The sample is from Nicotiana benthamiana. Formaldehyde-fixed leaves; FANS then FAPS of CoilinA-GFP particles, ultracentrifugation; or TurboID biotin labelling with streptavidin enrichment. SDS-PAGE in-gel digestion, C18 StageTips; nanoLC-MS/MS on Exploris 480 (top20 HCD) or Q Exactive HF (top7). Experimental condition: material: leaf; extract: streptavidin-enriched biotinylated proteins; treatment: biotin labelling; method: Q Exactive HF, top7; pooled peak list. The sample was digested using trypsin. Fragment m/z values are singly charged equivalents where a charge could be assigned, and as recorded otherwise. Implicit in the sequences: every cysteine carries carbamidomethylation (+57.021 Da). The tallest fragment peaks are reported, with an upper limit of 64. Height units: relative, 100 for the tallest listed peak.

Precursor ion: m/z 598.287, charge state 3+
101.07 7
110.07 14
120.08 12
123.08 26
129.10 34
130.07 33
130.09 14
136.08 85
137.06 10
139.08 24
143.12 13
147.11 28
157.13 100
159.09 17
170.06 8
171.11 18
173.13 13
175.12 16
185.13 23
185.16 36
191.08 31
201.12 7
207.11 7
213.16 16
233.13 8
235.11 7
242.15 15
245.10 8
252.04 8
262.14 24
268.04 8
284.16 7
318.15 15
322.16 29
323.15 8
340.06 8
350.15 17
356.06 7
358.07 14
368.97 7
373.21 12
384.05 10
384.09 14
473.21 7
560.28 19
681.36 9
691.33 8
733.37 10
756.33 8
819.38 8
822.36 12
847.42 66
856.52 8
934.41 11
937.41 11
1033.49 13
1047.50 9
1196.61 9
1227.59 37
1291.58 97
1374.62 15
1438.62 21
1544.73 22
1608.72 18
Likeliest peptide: AIGLM[+15.9949]PM[+15.9949]IDQGEKDDK (prob. 0.99)
Molecular formula: C74H125N19O28S2; Calculated mass: 1791.8383 Da; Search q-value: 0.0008; Measured neutral mass: 1791.839 Da; Residues the ladder does not order: A1-I2, P6-M7, G11-D14
Fragment matches: y1 at 147.11, y2 at 262.14, y6 at 691.33, y7 at 819.38, y8 at 934.41, y9 at 1047.50, y11 at 1291.58, y12 at 1438.62, y14 at 1608.72, b2 at 185.13, b3 at 242.15, y1-H2O at 129.10, y1-NH3 at 130.09, y11-CH4SO at 1227.59, y12-CH4SO at 1374.62, y14-CH4SO at 1544.73, a2 at 157.13, int GLM[+15.9949] at 318.15, int PM[+15.9949]ID at 473.21, immonium Q at 101.07